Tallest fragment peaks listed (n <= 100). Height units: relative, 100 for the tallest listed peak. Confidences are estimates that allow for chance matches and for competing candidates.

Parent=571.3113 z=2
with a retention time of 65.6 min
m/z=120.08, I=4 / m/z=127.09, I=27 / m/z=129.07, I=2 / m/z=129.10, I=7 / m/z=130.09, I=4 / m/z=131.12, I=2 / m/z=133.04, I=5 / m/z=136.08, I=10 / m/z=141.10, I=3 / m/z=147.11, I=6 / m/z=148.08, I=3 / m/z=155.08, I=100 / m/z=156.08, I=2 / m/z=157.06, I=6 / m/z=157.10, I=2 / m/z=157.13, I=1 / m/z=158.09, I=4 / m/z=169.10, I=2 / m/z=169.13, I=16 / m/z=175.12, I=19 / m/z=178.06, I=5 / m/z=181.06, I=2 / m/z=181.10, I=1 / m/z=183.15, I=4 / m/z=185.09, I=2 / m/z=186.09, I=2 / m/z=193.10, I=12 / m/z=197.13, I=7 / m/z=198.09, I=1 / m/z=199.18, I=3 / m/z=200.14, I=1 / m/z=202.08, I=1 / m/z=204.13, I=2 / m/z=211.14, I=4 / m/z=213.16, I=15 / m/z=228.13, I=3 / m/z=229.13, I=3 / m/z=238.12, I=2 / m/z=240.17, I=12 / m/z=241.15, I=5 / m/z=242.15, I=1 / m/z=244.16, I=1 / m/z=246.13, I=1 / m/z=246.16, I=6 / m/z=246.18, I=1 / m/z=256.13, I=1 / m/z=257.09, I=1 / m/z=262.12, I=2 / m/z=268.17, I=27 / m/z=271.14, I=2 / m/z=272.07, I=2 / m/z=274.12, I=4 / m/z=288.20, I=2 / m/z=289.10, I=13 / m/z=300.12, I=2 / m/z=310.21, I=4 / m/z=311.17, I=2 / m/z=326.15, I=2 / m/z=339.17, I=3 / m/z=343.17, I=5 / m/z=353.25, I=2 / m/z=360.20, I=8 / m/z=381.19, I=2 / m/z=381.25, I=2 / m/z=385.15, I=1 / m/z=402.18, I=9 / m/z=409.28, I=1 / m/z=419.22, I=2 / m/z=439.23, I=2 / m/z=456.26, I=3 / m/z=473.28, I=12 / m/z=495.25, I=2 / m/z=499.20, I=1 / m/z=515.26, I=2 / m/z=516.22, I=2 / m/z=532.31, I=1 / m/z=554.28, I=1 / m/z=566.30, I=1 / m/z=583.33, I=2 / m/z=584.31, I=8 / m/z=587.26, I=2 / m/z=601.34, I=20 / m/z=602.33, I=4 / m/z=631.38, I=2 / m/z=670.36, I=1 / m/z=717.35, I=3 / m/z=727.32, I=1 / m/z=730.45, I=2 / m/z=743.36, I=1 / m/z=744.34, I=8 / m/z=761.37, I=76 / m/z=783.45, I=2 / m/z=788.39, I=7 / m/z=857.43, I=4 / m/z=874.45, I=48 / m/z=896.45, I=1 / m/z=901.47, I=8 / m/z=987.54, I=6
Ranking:
#1 (+26)-AGIIC(cam)QLNAR	0.90
Explained intensity: 68%
Bond coverage: 8 of 9
Protein match: DNA replication licensing factor MCM4 (MCM4, P33991)
Protein positions: 601-610
Order not shown by the fragments: A1-G2
Ion assignments: 155.08 is b2, 761.37 is y6, 874.45 is y7, 127.09 is a2, 268.17 is b3, 601.34 is y5, 175.12 is y1, 289.10 is C(cam)Q internal, 473.28 is y4, 240.17 is a3, 402.18 is IC(cam)Q internal, 360.20 is y3, 584.31 is y5-NH3, 744.34 is y6-NH3, 987.54 is y8, 246.16 is y2, 343.17 is y3-NH3, 133.04 is C(cam) immonium, 158.09 is y1-NH3, 274.12 is IC(cam) internal, 857.43 is y7-NH3, 456.26 is y4-NH3, 229.13 is y2-NH3, 228.13 is LN internal, 516.22 is C(cam)QLN internal, 186.09 is NA internal, 381.25 is b4, 353.25 is a4, 381.19 is y6²⁺, 515.26 is IIC(cam)Q internal, 242.15 is QL internal, 246.13 is IC(cam)-CO internal, 200.14 is LN-CO internal

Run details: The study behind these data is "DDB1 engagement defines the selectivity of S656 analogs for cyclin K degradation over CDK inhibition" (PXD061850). Sample organism: Homo sapiens. Sample details: strain: OCI-AML5; material: cells. Digest: trypsin. The instrument in this experiment was Q Exactive HF; ions were fragmented by HCD.